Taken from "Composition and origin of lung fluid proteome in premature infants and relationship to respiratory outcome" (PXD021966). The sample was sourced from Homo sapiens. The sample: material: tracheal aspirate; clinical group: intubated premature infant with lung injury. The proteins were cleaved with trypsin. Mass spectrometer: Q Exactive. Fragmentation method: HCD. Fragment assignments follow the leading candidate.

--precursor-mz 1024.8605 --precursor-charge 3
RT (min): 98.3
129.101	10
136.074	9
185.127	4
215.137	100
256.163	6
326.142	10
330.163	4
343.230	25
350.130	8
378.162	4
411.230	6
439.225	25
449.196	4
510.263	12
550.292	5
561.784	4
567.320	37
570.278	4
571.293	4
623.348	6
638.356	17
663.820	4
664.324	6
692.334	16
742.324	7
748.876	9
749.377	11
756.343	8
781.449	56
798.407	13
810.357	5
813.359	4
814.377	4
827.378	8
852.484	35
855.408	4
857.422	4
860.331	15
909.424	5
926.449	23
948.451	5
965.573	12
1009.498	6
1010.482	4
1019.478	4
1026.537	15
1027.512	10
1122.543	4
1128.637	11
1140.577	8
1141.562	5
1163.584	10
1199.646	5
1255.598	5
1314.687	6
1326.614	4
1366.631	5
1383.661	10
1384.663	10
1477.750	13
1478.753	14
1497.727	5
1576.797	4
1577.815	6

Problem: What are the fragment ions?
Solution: y2 +PV = 215.137 | y3 +K = 343.230 | y7 = 781.449 | y8 +A = 852.484 | y9 +L = 965.573 | y10 +Y = 1128.637 | y12 +DA = 1314.687 | y13 +Y = 1477.750 | b2 +AI = 185.127 | b3 +A = 256.163 | b6 +ANE = 570.278 | b8 +AD = 756.343 | b9 +A = 827.378 | b10 +V = 926.449 | b12 +TL = 1140.577 | b13 +D = 1255.598 | b15 +AG = 1383.661 | b9-NH3 = 810.357 | b10-NH3 = 909.424 | b15-NH3 = 1366.631 | int. PNN = 326.142 | int. TLD = 330.163 | int. YDA = 350.130 | int. VYD = 378.162 | int. PNNL = 439.225 | int. VYDA = 449.196 | int. PNNLK = 567.320 | immonium Y = 136.074 | b15 iso1 = 1384.663 | y13 iso1 = 1478.753

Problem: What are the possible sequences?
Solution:
1. AIAANEADAVTLDAGLVYDAYLAPNNLKPV - near certain, 99%

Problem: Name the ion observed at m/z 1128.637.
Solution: What appears at m/z 1128.637 is y10, namely the last 10 residues (YLAPNNLKPV), charge 1+.

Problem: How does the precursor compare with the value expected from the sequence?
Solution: Since the calculated m/z is 1024.8678, the error works out to -7.1 ppm.

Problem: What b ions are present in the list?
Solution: b2, b3, b6, b8, b9, b10, b12, b13 and b15.

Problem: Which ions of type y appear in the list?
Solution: y2, y3, y7, y8, y9, y10, y12 and y13.